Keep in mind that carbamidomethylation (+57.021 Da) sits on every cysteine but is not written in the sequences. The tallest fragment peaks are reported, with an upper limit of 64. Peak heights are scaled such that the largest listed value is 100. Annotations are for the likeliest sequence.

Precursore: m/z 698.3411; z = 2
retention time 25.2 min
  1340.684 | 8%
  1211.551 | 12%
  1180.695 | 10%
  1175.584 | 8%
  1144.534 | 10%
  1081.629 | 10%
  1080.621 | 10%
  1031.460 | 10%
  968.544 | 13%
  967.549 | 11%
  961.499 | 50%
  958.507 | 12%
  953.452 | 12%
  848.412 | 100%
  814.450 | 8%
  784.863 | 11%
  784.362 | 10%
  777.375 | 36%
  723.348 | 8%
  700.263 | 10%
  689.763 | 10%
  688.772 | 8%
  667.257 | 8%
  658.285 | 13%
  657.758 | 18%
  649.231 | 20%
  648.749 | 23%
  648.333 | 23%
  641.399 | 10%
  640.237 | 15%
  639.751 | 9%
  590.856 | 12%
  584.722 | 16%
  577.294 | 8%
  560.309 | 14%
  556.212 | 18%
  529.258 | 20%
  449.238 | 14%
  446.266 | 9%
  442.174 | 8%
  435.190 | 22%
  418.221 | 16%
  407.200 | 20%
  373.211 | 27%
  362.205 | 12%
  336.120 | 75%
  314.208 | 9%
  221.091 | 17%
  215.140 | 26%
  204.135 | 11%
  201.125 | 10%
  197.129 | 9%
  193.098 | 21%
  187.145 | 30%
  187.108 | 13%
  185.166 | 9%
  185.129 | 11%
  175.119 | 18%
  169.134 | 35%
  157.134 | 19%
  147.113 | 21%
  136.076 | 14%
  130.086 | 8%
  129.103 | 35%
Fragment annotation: 129.103 y1-H2O, 130.086 y1-NH3, 136.076 immonium Y, 147.113 y1, 157.134 IA-CO internal, 185.129 IA internal, 187.108 y2-NH3, 193.098 a2, 204.135 y2, 221.091 b2, 336.120 b3, 362.205 y4, 435.190 b4, 449.238 y5, 577.294 y6, 648.333 y7, 777.375 y8, 848.412 y9, 961.499 y10, 1175.584 y12
Interpretation: GYDVIAQ(+0.98)AQSGTGK
Confidence: 0.99
Modifications: deamidation on Q7 | Elemental formula: C59H94N16O23 | Explained intensity: 46% | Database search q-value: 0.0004 | Measured neutral mass: 1394.668 Da | Residues the ladder does not order: G1-Y2, G11-T12

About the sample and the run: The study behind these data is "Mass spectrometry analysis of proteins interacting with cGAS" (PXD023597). The sample was taken from Homo sapiens. Sample conditions: strain: HEK293A; material: cell lysate immunoprecipitate; extract: S-protein agarose pull-down, SDS-PAGE gel slices, trypsin digest. Protease for the digest: trypsin. The spectra come from LTQ Orbitrap Elite, and fragmentation was by HCD.